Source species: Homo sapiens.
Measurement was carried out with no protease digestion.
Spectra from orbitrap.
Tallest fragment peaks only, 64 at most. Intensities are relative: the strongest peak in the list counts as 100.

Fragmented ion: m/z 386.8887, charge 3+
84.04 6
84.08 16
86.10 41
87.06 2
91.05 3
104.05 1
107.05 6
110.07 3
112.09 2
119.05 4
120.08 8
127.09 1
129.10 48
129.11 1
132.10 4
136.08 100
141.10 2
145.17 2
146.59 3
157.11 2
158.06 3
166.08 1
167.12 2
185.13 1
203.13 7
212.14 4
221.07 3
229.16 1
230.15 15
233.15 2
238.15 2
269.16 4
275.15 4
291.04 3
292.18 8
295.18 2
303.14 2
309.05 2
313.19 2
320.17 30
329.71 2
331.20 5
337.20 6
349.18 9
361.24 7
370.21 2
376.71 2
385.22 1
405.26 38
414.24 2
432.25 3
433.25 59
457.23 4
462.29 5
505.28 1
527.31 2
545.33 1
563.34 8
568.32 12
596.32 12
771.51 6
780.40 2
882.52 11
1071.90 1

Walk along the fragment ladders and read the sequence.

The precursor sits at m/z 386.8887 with charge 3+, so the neutral mass is 1157.644 Da.

y-ion series, C-terminus onward, starting at 19.018 (water plus a proton):
y1 132.10: +113.08 = L/I
y2 233.15: +101.05 = T
y3 361.24: +128.09 = K
y4 462.29: +101.05 = T
y5 563.34: +101.05 = T
Whole peptide (MH+) minus the last y ion: 595.31 = a gap, not read here

b ladder (N-terminus first), start = proton (1.007):
b2 320.17: +319.16 = a mass that would fit R + Y
b3 433.25: +113.08 = L/I
b4 596.32: +163.07 = Y

Together the steps give (319.16 Da)LYTTKTL, with each open stretch written as its mass. L is written for L/I.

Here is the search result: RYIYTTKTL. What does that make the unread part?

319.16: RY, 319.164 by calculation
Whole peptide: calculated 1157.644 Da, measured 1157.644.

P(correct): 0.99
Fragment annotation:
- y1, 132.10
- y2, 233.15
- y3, 361.24
- y4, 462.29
- y5, 563.34
- b2, 320.17
- b3, 433.25
- b4, 596.32
- b5++, 349.18
- y5-H2O, 545.33
- b2-NH3, 303.14
- b6-H2O, 780.40
- b8-H2O++, 505.28
- a1, 129.11
- a2, 292.18
- a3, 405.26
- a4, 568.32
- internal TK-H2O, 212.14
- internal TK, 230.15
- internal TTK-H2O, 313.19
- internal TTK, 331.20
- internal TTKT, 432.25
- K-NH3 immonium, 84.08
- L/I immonium, 86.10
- R-NH3 immonium, 112.09
- Y immonium, 136.08